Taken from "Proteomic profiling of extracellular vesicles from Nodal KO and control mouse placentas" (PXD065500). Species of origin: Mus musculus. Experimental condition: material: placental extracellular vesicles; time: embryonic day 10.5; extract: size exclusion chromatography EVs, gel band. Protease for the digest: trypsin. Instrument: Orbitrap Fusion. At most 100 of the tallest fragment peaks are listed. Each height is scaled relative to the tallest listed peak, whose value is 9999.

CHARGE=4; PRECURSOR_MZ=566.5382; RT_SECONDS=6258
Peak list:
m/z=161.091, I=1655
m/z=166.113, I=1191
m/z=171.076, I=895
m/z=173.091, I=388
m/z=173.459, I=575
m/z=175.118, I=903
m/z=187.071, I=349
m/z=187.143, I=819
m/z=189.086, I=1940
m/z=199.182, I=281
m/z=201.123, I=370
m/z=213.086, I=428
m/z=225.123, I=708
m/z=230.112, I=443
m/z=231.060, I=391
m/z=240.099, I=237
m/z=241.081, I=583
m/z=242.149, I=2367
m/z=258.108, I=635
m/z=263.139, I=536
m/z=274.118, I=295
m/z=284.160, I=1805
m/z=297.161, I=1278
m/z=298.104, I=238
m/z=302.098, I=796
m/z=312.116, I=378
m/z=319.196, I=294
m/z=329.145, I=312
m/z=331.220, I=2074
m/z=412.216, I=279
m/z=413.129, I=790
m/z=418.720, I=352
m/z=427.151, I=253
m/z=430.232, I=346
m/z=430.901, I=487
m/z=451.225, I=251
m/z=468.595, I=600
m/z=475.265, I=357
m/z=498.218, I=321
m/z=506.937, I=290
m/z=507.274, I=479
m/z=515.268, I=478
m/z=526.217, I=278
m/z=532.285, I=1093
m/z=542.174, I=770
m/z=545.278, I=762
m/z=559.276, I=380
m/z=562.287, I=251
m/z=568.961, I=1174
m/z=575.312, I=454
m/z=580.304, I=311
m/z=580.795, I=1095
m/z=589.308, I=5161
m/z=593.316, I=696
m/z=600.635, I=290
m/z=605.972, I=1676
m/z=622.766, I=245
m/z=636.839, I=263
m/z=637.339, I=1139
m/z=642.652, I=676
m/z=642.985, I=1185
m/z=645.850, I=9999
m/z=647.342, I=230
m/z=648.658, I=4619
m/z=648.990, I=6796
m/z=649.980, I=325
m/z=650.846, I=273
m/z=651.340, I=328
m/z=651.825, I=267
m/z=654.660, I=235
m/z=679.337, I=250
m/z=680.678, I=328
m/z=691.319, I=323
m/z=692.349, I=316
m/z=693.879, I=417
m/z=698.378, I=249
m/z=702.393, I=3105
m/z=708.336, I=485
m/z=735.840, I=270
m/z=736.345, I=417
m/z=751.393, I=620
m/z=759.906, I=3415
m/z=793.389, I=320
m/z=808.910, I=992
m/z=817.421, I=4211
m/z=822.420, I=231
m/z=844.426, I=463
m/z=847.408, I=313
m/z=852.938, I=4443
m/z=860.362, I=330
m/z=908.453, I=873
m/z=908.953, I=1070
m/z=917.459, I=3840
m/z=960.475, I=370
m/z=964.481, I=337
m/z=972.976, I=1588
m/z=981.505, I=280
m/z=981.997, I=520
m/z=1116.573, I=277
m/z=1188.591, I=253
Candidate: STLQEAN(deam)DILNNLKDFDRR
Conf.: 0.40
Alternative assignments: something else, probability 0.60
Fragment annotation:
* 175.118 = y1+
* 331.220 = y2+
* 166.113 = y2++
* 593.316 = y4+
* 297.161 = y4++
* 708.336 = y5+
* 418.720 = y6++
* 475.265 = y7++
* 532.285 = y8++
* 589.308 = y9++
* 645.850 = y10++
* 430.901 = y10+++
* 702.393 = y11++
* 468.595 = y11+++
* 759.906 = y12++
* 506.937 = y12+++
* 817.421 = y13++
* 545.278 = y13+++
* 852.938 = y14++
* 568.961 = y14+++
* 917.459 = y15++
* 654.660 = y16+++
* 692.349 = y17+++
* 189.086 = b2+
* 430.232 = b4+
* 559.276 = b5+
* 860.362 = b8+
* 575.312 = y4-H2O+
* 691.319 = y5-NH3+
* 580.304 = y9-H2O++
* 580.795 = y9-NH3++
* 636.839 = y10-H2O++
* 637.339 = y10-NH3++
* 693.879 = y11-NH3++
* 751.393 = y12-NH3++
* 808.910 = y13-NH3++
* 844.426 = y14-NH3++
* 908.453 = y15-H2O++
* 908.953 = y15-NH3++
* 972.976 = y16-NH3++
* 171.076 = b2-H2O+
* 284.160 = b3-H2O+
* 412.216 = b4-H2O+
* 161.091 = a2+
* 562.287 = precursor-NH3++++
* 187.071 = int(AN(deam))
* 230.112 = int(QE-CO)
* 231.060 = int(N(deam)D)
* 240.099 = int(QE-H2O)
* 242.149 = int(LQ)
* 258.108 = int(QE)
* 302.098 = int(AN(deam)D)
* 329.145 = int(QEA)
* 507.274 = y12+++ isotope